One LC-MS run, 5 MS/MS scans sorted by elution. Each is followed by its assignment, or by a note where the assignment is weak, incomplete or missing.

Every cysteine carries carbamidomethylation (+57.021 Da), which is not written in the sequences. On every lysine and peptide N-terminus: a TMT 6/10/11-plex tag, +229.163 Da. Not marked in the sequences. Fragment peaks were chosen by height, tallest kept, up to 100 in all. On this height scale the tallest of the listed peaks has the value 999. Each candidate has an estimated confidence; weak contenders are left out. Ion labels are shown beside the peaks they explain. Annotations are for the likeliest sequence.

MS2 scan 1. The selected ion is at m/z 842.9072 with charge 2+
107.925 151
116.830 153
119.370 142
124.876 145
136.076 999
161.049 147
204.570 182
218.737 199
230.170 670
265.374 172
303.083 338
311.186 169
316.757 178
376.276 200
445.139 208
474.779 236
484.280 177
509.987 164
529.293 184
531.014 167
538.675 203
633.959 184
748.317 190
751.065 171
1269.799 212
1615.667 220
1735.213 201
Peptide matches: none found

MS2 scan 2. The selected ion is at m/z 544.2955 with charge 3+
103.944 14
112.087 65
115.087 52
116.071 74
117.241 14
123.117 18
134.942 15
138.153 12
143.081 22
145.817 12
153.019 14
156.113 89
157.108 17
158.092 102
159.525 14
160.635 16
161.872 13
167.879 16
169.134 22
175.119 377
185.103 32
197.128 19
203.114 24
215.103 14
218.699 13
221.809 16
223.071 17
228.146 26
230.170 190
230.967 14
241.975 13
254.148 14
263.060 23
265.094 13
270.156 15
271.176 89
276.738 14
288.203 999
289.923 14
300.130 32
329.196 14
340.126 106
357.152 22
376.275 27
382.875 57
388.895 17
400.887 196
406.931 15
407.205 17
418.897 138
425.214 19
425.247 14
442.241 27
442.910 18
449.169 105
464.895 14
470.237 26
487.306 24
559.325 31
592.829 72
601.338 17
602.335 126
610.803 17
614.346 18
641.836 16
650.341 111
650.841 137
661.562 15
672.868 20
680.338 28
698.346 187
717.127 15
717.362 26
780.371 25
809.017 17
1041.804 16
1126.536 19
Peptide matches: no confident match

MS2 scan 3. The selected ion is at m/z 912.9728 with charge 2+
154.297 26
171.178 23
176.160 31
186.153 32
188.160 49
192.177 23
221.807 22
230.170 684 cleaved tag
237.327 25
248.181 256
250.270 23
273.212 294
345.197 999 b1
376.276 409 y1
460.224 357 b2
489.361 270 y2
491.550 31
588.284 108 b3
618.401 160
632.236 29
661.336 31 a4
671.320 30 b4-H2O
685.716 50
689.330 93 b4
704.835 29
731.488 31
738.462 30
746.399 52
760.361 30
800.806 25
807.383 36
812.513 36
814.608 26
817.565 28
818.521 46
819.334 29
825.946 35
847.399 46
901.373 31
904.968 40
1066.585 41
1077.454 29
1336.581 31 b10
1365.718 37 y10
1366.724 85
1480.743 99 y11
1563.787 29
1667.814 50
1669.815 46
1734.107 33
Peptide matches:
  DDQTQGSDPYIK [likely]

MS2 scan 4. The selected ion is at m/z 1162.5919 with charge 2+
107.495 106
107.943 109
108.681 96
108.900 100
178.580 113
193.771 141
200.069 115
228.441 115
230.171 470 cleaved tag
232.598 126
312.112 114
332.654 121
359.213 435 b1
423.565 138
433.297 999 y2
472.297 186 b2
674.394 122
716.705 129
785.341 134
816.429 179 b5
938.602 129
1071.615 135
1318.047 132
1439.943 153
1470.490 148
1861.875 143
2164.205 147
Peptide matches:
  EITENLM[+15.9949]ATGDLDQDGK [likely]

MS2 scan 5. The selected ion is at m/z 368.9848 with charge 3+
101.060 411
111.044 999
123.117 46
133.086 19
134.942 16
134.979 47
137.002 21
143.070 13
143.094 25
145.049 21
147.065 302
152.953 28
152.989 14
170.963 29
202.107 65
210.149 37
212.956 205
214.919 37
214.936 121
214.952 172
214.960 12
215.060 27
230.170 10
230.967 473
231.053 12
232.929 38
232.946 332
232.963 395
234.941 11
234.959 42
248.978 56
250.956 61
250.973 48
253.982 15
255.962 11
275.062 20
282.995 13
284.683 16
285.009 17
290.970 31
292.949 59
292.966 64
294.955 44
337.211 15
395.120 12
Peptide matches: unknown

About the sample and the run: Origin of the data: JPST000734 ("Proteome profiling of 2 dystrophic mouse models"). This one is from Mus musculus. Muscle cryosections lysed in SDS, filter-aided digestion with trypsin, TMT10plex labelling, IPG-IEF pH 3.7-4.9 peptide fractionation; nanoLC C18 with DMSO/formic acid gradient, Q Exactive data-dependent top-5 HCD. Sample details: strain: C57BL/6 background; material: tibialis anterior muscle; health: mixed: healthy and Duchenne muscular dystrophy models; multiplexed genotypes: wild type, mdx, mdx52 (3 mice each); fraction: IEF fraction 05. Proteins were subjected to digestion with trypsin. Fragmentation: HCD; instrument: Q Exactive.